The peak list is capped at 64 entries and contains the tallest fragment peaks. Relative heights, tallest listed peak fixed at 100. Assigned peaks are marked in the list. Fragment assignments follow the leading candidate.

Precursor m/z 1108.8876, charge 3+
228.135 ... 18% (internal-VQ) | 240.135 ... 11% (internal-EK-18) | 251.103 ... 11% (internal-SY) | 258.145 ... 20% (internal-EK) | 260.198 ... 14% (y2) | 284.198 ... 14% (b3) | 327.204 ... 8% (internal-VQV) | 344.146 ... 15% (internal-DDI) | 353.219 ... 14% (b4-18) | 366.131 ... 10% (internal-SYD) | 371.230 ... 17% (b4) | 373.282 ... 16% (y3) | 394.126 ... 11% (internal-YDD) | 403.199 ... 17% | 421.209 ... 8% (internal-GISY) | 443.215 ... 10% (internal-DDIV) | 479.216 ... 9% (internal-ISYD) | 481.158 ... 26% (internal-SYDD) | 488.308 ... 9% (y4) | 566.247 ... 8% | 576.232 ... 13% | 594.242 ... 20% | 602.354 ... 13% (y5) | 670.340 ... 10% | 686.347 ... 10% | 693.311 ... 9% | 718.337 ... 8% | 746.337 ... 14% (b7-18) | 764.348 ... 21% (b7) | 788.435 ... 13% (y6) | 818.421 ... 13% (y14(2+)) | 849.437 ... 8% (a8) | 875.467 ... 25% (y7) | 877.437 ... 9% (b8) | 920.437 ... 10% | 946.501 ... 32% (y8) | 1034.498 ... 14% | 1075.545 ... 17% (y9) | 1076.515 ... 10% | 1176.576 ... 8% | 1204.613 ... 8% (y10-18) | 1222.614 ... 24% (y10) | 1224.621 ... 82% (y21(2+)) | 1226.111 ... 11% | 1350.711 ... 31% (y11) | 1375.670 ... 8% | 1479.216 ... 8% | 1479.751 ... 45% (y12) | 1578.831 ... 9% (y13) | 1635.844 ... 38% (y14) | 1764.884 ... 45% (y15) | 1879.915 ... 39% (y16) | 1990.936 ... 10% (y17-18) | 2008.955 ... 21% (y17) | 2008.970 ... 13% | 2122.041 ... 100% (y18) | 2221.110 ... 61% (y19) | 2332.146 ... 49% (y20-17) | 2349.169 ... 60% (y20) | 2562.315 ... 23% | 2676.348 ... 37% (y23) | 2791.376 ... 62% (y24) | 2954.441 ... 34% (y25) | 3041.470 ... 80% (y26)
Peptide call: LGISYDDIVQVLEDEGVEKFEASWNDLLK
Estimated probability: 0.99
Formula: C150H230N34O51
Precursor mass error: -1.2 ppm
Matched intensity: 86%
Bonds covered: 25 of 28
Species: Streptomyces rimosus
Measured neutral mass: 3323.641 Da
Residues the ladder does not order: L1-I3, L28-K29

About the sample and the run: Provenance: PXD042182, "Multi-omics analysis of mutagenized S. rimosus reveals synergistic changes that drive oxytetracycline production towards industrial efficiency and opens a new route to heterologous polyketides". The sample was prepared from Streptomyces rimosus subsp. rimosus. The sample: material: cells. The enzyme used for digestion was trypsin. Note that the instrument was Q Exactive HF. Fragments with a clear isotope pattern were recalculated as singly charged ions.